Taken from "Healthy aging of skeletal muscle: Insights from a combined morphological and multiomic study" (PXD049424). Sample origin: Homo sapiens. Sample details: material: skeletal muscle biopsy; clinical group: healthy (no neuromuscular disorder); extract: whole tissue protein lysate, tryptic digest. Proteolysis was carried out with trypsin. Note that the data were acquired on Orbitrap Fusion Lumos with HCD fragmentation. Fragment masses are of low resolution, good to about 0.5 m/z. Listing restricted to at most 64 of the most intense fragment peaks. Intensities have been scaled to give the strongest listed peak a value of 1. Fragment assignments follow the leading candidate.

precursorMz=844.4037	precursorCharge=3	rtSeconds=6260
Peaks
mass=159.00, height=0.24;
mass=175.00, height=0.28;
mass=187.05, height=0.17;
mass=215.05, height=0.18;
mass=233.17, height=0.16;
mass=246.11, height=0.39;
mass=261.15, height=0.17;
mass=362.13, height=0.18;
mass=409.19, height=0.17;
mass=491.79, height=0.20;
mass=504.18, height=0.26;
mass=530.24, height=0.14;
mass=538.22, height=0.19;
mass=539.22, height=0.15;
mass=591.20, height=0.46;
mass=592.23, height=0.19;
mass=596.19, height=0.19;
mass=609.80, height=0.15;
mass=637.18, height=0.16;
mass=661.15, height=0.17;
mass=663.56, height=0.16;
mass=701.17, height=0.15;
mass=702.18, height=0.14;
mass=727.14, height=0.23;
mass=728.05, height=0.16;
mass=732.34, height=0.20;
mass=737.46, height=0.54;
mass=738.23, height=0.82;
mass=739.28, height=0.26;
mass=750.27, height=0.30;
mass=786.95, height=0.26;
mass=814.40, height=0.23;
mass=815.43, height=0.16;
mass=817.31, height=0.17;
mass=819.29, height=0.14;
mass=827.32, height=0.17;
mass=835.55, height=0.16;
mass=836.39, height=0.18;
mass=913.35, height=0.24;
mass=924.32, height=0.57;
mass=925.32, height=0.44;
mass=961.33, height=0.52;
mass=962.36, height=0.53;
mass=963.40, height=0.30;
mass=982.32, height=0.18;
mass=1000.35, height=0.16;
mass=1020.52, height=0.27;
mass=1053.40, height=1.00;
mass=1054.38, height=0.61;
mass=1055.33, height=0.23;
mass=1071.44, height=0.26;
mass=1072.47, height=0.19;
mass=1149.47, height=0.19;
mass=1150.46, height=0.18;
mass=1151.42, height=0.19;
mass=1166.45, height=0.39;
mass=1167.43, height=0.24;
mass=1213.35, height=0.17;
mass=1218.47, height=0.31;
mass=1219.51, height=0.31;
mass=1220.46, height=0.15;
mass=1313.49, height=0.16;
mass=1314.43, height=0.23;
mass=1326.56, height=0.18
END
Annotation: y1 +R = 175.00; y2 +A = 246.11; y4 +EE = 504.18; y5 +S = 591.20; y6 +F = 738.23; y7 +W = 924.32; y8 +E = 1053.40; y9 +L = 1166.45; y10 +F = 1313.49; b6 = 637.18; b7 +L = 750.27; b8 +Y = 913.35; b9 +S = 1000.35; b10 +A = 1071.44; b11 +F = 1218.47; b11++ = 609.80; y9-NH3 = 1149.47; b7-H2O = 732.34; b9-H2O = 982.32; Imm-W = 159.00; y5 isotope = 592.23; y6 isotope = 739.28; y8 isotope = 1054.38; b10 isotope = 1072.47; y9 isotope = 1167.43
Sequences that fit:
  EAHGEILYSAFFLEWFSEEAR, 0.99
Elemental formula: C119H163N27O35
Mass error: +3.5 ppm
Matched intensity: 49%
Bonds covered: 14 of 20
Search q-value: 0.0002
Residues whose order the peaks leave open: E1-I6